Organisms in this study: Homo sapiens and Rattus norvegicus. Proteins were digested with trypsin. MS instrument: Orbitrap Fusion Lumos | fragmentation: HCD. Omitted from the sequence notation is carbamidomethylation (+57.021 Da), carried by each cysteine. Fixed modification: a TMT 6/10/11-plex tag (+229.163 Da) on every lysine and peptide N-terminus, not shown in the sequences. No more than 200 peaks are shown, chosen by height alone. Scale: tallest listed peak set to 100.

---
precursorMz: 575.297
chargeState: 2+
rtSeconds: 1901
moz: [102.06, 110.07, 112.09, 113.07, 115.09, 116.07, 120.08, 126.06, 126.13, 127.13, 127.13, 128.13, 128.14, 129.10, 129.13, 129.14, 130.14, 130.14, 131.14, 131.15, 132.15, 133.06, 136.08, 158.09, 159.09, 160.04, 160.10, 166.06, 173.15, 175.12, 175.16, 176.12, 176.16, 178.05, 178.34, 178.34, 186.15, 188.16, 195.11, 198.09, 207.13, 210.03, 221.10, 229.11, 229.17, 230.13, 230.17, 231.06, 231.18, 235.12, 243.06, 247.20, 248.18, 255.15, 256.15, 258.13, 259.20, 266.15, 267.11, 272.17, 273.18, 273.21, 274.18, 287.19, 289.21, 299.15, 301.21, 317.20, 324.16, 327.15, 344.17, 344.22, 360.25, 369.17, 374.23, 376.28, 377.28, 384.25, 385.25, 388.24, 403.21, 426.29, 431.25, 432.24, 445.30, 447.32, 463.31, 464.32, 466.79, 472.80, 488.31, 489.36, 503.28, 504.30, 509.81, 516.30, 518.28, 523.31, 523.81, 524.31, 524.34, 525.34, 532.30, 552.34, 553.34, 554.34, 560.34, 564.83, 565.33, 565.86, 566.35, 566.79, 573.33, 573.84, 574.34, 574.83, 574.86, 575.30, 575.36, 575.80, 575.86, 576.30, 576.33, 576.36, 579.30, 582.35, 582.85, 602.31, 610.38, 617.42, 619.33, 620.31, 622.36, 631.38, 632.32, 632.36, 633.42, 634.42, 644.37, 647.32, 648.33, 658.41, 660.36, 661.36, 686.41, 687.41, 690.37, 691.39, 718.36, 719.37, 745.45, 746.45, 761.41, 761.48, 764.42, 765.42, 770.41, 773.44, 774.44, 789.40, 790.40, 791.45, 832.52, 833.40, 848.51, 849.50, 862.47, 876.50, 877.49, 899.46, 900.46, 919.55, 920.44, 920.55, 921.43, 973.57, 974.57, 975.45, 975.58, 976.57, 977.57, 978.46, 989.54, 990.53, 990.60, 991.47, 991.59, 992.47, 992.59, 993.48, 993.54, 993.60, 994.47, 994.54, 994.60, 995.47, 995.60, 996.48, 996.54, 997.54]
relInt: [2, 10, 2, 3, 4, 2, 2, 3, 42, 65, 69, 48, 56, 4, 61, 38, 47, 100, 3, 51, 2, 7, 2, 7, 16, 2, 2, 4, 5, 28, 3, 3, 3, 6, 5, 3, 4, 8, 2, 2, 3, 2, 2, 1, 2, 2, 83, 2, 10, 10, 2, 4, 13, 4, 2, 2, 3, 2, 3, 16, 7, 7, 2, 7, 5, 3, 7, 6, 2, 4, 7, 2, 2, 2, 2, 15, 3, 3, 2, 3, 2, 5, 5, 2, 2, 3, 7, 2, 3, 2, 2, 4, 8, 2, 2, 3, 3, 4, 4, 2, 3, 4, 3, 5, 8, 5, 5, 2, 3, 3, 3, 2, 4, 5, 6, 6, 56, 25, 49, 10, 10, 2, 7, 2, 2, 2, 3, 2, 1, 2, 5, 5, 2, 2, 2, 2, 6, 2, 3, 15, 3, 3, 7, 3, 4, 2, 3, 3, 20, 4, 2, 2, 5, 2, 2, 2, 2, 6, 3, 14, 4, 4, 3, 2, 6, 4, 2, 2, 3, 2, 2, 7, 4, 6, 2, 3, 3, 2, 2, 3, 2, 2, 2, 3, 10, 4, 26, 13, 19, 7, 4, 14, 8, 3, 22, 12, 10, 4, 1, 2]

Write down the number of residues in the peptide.
It has 8 residues.

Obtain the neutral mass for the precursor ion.
Using (m/z − 1.00728) × 2, the mass is 1148.579 Da.

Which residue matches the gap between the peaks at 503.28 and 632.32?
Gap 129.04: glutamate (E), residue mass 129.04.

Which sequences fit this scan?
SNSEAAWR
Est. probability: 99%

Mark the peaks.
130.14 [reporter], 230.17 [whole tag], 127.13 [reporter], 127.13 [reporter], 129.13 [reporter], 128.14 [reporter], 131.15 [reporter], 128.13 [reporter], 130.14 [reporter], 126.13 [reporter], 129.14 [reporter], 175.12 [y1], 575.30 [precursor 2+], 718.36 [b5], 159.09 [immonium W], 647.32 [b4], 789.40 [b6], 575.80 [precursor 2+ 13C], 231.18 [whole tag 13C], 503.28 [y4], 158.09 [y1-NH3], 344.17 [y2-NH3], 317.20 [b1], 431.25 [b2], 619.33 [a4], 761.41 [a6], 289.21 [a1], 790.40 [b6 13C], 719.37 [b5 13C], 131.14 [reporter], 690.37 [a5], 176.12 [y1 13C], 648.33 [b4 13C], 518.28 [b3], 833.40 [y7], 112.09 [immonium R-NH3], 102.06 [immonium E], 566.79 [precursor-NH3 2+], 132.15 [reporter 13C], 632.32 [y5], 432.24 [y3], 576.30 [precursor 2+ 13C2], 160.10 [immonium W 13C]

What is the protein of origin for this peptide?
Contactin-associated protein-like 5 (CNTNAP5, Q8WYK1, Homo sapiens), residues 770 to 777 (shared; other genes: 4).